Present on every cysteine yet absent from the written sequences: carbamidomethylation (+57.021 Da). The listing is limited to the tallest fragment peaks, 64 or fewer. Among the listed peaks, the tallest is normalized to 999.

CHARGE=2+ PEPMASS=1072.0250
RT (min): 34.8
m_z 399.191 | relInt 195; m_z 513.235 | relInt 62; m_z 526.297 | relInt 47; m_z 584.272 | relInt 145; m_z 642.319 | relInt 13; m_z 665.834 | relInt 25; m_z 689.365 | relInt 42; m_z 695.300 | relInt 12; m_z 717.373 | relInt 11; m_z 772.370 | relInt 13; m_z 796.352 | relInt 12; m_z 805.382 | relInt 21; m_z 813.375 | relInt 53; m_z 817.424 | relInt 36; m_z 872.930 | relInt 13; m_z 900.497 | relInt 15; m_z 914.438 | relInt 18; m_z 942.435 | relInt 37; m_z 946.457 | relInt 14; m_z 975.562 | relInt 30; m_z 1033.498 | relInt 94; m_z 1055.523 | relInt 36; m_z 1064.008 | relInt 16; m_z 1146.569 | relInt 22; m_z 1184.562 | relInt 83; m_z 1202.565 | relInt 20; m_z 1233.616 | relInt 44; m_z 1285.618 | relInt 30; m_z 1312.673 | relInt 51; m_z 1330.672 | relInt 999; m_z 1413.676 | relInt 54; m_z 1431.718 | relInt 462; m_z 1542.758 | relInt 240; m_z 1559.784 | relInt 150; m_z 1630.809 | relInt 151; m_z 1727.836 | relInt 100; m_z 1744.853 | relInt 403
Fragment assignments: 399.19 b4; 513.24 b5; 526.30 y4; 584.27 b6; 665.83 y11++; 689.37 y5; 695.30 b7-NH3; 796.35 b8-NH3; 813.38 b8; 817.42 y6; 872.93 y15++; 946.46 y7; 1033.50 y8; 1146.57 y9; 1233.62 y10; 1312.67 y11-H2O; 1330.67 y11; 1431.72 y12; 1542.76 y13-NH3; 1559.78 y13; 1630.81 y14; 1727.84 y15-NH3; 1744.85 y15
Proposed sequence: [+42.0106]-ADAVNAQTPSLSEQYHLEK
Assignment confidence: 0.99
Alternatives: nothing close
Molecular formula: C92H143N25O34; Backbone bonds with an ion: 12 of 18; Protein: Cytochrome c oxidase subunit 6b-1 (COX6B-1, Q9S7L9); Species: Arabidopsis thaliana; Precursor neutral mass: 2142.035 Da; Order not shown by the fragments: A1-V4, H16-K19

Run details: The material is from Arabidopsis thaliana. Experimental condition: strain: Col-0; time: 2.5 weeks growth; medium: soil, 16 hour photoperiod. Proteins were subjected to digestion with trypsin. The instrument in this experiment was Q Exactive.